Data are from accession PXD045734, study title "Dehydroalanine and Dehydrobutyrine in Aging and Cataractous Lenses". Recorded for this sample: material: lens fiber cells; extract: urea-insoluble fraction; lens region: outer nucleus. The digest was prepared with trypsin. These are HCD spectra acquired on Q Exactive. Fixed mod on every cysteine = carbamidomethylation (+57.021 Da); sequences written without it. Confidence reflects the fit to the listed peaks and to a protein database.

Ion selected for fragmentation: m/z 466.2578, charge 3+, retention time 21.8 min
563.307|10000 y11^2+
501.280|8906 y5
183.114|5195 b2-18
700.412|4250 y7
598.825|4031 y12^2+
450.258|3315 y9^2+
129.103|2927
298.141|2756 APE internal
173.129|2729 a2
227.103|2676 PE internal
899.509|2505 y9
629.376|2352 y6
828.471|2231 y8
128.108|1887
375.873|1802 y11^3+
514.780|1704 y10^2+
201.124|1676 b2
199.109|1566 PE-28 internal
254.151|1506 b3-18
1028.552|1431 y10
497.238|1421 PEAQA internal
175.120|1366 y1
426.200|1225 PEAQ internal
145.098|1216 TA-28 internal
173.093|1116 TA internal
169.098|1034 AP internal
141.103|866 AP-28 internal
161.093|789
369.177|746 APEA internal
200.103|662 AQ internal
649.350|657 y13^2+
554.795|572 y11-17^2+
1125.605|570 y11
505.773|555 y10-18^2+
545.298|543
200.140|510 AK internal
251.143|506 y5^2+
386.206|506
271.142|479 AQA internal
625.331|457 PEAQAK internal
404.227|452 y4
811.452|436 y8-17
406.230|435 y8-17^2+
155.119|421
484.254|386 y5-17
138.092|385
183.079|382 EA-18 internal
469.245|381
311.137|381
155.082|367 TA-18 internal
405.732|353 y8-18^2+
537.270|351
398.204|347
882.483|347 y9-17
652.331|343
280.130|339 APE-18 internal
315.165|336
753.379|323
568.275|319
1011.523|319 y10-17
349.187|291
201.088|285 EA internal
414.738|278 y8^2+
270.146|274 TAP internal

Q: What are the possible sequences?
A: VTAPEAQAKPSAAR 0.99